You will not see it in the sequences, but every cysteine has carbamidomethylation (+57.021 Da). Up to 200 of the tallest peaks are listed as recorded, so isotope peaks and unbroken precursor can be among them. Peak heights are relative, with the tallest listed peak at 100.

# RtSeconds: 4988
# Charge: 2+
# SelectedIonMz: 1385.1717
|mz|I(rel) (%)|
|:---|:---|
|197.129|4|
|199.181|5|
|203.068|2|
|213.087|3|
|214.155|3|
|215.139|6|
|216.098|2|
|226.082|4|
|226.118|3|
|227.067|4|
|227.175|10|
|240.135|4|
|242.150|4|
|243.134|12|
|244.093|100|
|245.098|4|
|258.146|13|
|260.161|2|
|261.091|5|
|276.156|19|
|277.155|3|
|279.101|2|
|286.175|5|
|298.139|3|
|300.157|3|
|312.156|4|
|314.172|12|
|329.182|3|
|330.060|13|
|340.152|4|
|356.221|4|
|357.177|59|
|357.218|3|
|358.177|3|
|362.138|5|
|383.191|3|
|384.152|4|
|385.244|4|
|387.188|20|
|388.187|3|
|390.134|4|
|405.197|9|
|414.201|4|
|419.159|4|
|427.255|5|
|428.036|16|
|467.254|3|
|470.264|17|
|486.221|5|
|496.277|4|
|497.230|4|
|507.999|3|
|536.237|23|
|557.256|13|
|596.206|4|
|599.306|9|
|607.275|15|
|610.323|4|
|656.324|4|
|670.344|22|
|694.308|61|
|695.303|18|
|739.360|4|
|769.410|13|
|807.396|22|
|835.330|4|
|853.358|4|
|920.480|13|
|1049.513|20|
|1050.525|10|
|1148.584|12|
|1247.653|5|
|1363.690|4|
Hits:
  DQIIEAVSAM[Oxidation]SVM[Oxidation]DVVELISAMEEK (0.99)
Modifications: oxidation on M10 and oxidation on M13
Chemical formula: C116H197N27O44S3
Theoretical neutral mass: 2768.3170 Da
Explained intensity: 79%
Backbone bonds with an ion: 16 of 24
Organism: Klebsiella pneumoniae
Neutral mass: 2768.329 Da
Order not fixed by the main ion series: D1-Q2, S8-D14, E24-K25
Ions assigned: y2 = 276.16, y3 = 405.20, y4 = 536.24, y5 = 607.28, y6 = 694.31, y7 = 807.40, y8 = 920.48, y9 = 1049.51, y10 = 1148.58, y11 = 1247.65, b2 = 244.09, b3 = 357.18, b4 = 470.26, b5 = 599.31, b6 = 670.34, b7 = 769.41, y2-H2O = 258.15, y3-H2O = 387.19, b2-H2O = 226.08, b2-NH3 = 227.07, b3-NH3 = 340.15, a2 = 216.10, a3 = 329.18, internal II-CO = 199.18, internal QI-CO = 214.16, internal IE-CO = 215.14, internal II = 227.18, internal QI = 242.15, internal IE = 243.13, internal ME = 261.09, internal EAV = 300.16, internal IEA = 314.17, internal IIE = 356.22, internal VM[Oxidation]D = 362.14, internal LISA = 385.24, internal MEE = 390.13, internal SAME = 419.16, internal IIEA = 427.26, b2 13C = 245.10, b3 13C = 358.18, y3-H2O 13C = 388.19, y9 13C = 1050.53

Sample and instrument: The sample under study is from Klebsiella pneumoniae. Sample conditions: extract: phosphopeptide enrichment. Cleavage enzyme: trypsin. Data were collected on TripleTOF 5600.